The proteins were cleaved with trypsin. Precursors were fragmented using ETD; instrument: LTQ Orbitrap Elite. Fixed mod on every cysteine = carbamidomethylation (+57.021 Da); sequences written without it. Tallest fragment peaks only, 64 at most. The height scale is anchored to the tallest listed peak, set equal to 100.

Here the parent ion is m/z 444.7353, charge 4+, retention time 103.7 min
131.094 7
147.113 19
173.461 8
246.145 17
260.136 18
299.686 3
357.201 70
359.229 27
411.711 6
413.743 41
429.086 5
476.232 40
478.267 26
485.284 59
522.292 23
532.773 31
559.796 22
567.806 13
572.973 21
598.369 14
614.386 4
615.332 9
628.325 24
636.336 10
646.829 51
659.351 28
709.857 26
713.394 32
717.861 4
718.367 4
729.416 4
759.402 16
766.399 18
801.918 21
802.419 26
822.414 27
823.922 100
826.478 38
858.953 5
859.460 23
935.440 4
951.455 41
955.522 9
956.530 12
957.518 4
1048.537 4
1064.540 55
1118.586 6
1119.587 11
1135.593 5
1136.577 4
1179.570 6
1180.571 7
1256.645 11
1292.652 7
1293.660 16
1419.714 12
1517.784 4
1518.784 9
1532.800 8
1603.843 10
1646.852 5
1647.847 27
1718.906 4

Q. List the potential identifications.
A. IDIYHYELDIKPEK
Probability: 99%

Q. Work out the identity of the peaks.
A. y1 +K (147.113), y5 (614.386), y6 +D (729.416), z1 +K (131.094), z2 +E (260.136), z4 +KP (485.284), z5 +I (598.369), z5 2+ (299.686), z6 +D (713.394), z6 2+ (357.201), z7 +L (826.478), z7 2+ (413.743), z8 +E (955.522), z8 2+ (478.267), z9 +Y (1118.586), z9 2+ (559.796), z10 2+ +H (628.325), z11 2+ +Y (709.857), z12 2+ +I (766.399), c2 +ID (246.145), c3 +I (359.229), c4 +Y (522.292), c5 +H (659.351), c6 +Y (822.414), c6 2+ (411.711), c7 +E (951.455), c7 2+ (476.232), c8 +L (1064.540), c8 2+ (532.773), c9 +D (1179.570), c10 +I (1292.652), c10 2+ (646.829), c12 2+ +KP (759.402), c13 +E (1646.852), c13 2+ (823.922), z8+H (956.530), z9+H (1119.587), z10+H (1256.645), z11+H (1419.714), z12+H (1532.800), c9 isotope (1180.571)

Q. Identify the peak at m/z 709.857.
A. m/z: 709.857 | Ion: z11 2+ | Description: the last 11 residues (YHYELDIKPEK), charge 2+

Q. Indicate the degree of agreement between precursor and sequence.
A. Calc. m/z 444.7358, error -1.2 ppm.